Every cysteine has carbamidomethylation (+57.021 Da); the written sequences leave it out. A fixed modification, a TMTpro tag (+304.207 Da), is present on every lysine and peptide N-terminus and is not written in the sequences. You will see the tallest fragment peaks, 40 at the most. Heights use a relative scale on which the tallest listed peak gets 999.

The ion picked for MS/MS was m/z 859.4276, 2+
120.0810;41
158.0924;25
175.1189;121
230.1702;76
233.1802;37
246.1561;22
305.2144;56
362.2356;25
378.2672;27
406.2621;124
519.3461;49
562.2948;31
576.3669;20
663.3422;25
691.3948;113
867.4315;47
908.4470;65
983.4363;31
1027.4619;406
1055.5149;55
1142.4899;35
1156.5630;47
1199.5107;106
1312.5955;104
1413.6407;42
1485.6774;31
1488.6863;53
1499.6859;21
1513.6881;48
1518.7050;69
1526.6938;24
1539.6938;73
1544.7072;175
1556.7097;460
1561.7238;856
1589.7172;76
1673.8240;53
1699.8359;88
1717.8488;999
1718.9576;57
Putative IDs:
1. TLGDCGFTSQTAR | 99%
Intensity explained: 52%
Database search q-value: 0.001
Species: Python bivittatus
Order not shown by the fragments: S9-T11
Annotated peaks: imm. F at 120.08 | y1-17 at 158.09 | y1 at 175.12 | y2 at 246.16 | whole tag at 305.21 | a1 at 378.27 | b1 at 406.26 | b2 at 519.35 | y5 at 562.29 | b3 at 576.37 | y6 at 663.34 | b4 at 691.39 | y8 at 867.43 | b6 at 908.45 | y9 at 1027.46 | b7 at 1055.51 | y10 at 1142.49 | b8 at 1156.56 | y11 at 1199.51 | y12 at 1312.60 | p at 1717.85

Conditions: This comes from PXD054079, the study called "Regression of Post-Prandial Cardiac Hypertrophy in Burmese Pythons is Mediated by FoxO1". Sample organism: Python bivittatus. Sample details: material: heart ventricle tissue; mixed: pooled feeding timepoints (TMT multiplex). Digestion enzyme: trypsin. Acquisition instrument: Q Exactive HF-X. Fragment m/z values are singly charged equivalents where a charge could be assigned, and as recorded otherwise.